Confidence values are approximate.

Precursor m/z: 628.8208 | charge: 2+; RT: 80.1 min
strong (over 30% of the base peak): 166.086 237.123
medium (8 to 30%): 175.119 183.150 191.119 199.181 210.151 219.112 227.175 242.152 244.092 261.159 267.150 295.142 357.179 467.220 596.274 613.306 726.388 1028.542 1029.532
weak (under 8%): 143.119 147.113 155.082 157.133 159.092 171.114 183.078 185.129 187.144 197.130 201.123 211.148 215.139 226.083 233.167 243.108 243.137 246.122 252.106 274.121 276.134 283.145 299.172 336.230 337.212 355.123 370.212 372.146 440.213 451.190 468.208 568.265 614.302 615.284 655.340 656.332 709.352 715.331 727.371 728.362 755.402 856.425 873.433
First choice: AGLQNELFFAF, probability 99%
PTMs: none; Mass error: +2.6 ppm; Neutral mass: 1255.627 Da; Termini: one end was not made by the enzyme
Peak labels:
- 166.086: y1
- 219.112: y2-H2O
- 237.123: y2
- 242.152: b3
- 299.172: internal GLQ
- 357.179: internal NEL
- 370.212: b4
- 467.220: b5-NH3
- 596.274: b6-NH3
- 709.352: b7-NH3
- 726.388: b7
- 856.425: b8-NH3
- 873.433: b8

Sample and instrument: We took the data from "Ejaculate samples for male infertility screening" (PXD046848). Biological source: Homo sapiens. Experimental condition: material: spermatozoa; clinical group: healthy normozoospermic fertile. Proteolysis was carried out with trypsin. Run on Q Exactive HF.